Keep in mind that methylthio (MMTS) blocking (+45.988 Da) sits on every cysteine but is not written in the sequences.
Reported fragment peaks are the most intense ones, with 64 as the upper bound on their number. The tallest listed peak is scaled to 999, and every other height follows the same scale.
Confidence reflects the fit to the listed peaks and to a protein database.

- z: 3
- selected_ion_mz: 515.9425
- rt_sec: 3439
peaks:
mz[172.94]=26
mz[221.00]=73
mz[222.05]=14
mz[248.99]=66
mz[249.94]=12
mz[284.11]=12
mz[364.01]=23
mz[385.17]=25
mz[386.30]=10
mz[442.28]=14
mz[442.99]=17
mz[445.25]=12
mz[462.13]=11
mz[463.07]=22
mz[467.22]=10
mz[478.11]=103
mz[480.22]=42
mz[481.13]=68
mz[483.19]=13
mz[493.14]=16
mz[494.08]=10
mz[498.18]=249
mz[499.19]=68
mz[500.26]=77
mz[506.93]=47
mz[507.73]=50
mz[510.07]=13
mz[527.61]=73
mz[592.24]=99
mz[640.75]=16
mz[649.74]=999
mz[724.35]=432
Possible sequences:
  VCDEVAIIGSKPLR	99%
Mods: only the fixed ones; Monoisotopic mass: 1544.8055 Da; Error: +0.1 ppm; Bond coverage: 5 of 13; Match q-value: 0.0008; Protein's organism: Caenorhabditis elegans; Measured neutral mass: 1544.806 Da; Stretches of unproven order: E4-V5, A6-K11, P12-R14
Ions assigned: 649.74: y12++, 724.35: y13++, 478.11: y9++, 592.24: b5, 221.00: a2, 248.99: b2, 385.17: y3, 364.01: b3

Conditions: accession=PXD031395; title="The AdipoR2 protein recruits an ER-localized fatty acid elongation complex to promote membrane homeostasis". Species listed for the study: Caenorhabditis elegans and Homo sapiens. The protease used was trypsin. Acquired with CID fragmentation. MS2 resolution: low (0.5 m/z tolerance).